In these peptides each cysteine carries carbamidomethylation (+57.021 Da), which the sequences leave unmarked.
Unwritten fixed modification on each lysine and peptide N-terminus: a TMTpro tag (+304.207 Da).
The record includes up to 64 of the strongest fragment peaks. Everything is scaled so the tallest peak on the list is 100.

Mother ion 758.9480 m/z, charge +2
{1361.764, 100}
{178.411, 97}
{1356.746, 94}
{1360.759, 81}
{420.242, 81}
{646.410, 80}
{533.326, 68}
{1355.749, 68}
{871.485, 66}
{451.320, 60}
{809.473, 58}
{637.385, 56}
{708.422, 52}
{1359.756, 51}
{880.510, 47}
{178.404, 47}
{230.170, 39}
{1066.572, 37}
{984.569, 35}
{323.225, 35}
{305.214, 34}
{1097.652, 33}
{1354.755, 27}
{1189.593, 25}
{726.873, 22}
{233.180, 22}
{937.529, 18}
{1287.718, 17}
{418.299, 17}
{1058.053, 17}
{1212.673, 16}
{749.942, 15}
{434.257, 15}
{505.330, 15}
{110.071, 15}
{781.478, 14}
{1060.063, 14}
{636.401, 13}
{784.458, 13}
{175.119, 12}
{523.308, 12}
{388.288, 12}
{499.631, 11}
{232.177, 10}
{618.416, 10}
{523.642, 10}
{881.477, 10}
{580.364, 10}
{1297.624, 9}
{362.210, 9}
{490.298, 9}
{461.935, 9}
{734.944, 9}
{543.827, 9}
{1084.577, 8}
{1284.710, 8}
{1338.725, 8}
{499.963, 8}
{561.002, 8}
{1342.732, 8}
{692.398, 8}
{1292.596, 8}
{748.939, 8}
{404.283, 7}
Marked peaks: cleaved tag = 305.21; b1 = 420.24; y1 = 451.32; a2 = 505.33; b2 = 533.33; y2 = 580.36; a3 = 618.42; y3 = 637.39; b3 = 646.41; y4 = 708.42; parent-H2O++ = 749.94; a4 = 781.48; b4 = 809.47; y5 = 871.49; b5 = 880.51; b6 = 937.53; y6 = 984.57; b7 = 1066.57; y7 = 1097.65
Candidates:
1. DIIYAGEK (99%)
Theoretical neutral mass: 1515.8794 Da; Mass error: +1.4 ppm; Matched intensity: 43%; Bond coverage: 7 of 7; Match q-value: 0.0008; Neutral mass: 1515.881 Da

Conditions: The analysed material came from Homo sapiens. The sample: strain: HCT116; material: cell lysate; extract: soluble fraction after 48-58 °C heat gradient; multiplexed treatments: water control, O-acetyl-ADP-ribose, ADP-ribose, nicotinamide, NAD, AMP (1 mM each). Cleavage enzyme: trypsin. Acquired on Orbitrap Fusion Lumos with HCD.